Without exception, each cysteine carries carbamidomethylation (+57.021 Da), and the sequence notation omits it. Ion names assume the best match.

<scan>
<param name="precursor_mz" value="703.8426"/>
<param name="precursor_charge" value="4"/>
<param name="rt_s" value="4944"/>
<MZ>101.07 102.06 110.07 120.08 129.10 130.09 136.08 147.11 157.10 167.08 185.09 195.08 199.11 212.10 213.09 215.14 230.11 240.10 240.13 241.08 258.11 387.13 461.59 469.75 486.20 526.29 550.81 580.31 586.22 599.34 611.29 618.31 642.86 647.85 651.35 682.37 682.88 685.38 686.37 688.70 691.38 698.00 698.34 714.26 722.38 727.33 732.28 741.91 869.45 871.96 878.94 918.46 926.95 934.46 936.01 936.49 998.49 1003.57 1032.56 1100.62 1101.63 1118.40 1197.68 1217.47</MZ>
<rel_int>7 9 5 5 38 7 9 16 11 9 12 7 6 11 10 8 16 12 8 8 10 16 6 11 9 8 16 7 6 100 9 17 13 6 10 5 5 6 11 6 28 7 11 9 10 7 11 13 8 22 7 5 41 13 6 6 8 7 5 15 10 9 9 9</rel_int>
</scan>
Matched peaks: 147.11 -> y1 +K, 1003.57 -> y9, 1100.62 -> y10 +P, 550.81 -> y10 2+, 1197.68 -> y11 +P, 599.34 -> y11 2+, 642.86 -> y12 2+ +S, 691.38 -> y13 2+ +P, 741.91 -> y14 2+ +T, 732.28 -> b8, 1118.40 -> b11 +PCE, 1217.47 -> b12 +V, 129.10 -> y1-H2O, 130.09 -> y1-NH3, 682.37 -> y13-H2O 2+, 714.26 -> b8-H2O, 387.13 -> internal PCE, 486.20 -> internal PCEV, 101.07 -> immonium Q, 102.06 -> immonium E, 110.07 -> immonium H
Interpretation: GGEGSESQPCEVLTPSPPGLGHHELIK (confidence 0.90)
Mods: only the fixed ones; Elemental formula: C120H190N34O42S; Monoisotopic mass: 2811.3498 Da; Matched intensity: 46%; Bonds covered: 10 of 26; Observed mass: 2811.341 Da; Residues the ladder does not order: G1-Q8, P9-E11, G19-I26

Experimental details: Species of origin: Homo sapiens. Recorded for this sample: material: ejaculated spermatozoa. Digestion of the proteins employed trypsin. Fragmentation mode: HCD.